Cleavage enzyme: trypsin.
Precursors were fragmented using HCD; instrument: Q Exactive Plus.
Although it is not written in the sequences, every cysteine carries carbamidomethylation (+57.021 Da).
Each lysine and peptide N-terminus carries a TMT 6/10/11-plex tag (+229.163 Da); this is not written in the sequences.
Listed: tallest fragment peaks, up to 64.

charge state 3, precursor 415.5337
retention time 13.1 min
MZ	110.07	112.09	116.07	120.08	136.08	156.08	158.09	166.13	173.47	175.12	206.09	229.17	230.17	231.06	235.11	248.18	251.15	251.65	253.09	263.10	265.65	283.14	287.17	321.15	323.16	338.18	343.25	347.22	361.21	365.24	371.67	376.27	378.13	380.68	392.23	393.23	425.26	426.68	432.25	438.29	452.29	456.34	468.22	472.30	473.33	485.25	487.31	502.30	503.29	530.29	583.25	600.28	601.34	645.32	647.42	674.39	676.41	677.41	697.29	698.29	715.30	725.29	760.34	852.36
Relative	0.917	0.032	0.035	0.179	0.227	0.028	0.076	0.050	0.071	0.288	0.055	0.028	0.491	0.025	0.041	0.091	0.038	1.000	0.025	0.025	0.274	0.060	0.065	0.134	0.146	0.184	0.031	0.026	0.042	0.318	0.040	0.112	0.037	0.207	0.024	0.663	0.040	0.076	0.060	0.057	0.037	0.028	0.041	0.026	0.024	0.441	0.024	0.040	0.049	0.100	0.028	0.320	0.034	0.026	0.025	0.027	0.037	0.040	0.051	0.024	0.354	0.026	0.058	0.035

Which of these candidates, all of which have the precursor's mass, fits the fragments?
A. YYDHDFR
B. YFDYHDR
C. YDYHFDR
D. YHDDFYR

Best fit: D
Matched b and y ions: 4 for A, 4 for B, 4 for C and 14 for D.

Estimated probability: 0.99
Ions assigned: 175.12 y1 | 338.18 y2 | 485.25 y3 | 600.28 y4 | 715.30 y5 | 852.36 y6 | 426.68 y6 2+ | 393.23 b1 | 530.29 b2 | 265.65 b2 2+ | 645.32 b3 | 323.16 b3 2+ | 760.34 b4 | 380.68 b4 2+ | 158.09 y1-NH3 | 321.15 y2-NH3 | 468.22 y3-NH3 | 583.25 y4-NH3 | 697.29 y5-H2O | 371.67 b4-H2O 2+ | 365.24 a1 | 502.30 a2 | 231.06 int. DD | 235.11 int. DF-CO | 253.09 int. HD | 263.10 int. DF | 378.13 int. DDF | 110.07 Imm-H | 112.09 Imm-R-NH3 | 120.08 Imm-F | 136.08 Imm-Y | 230.17 intact tag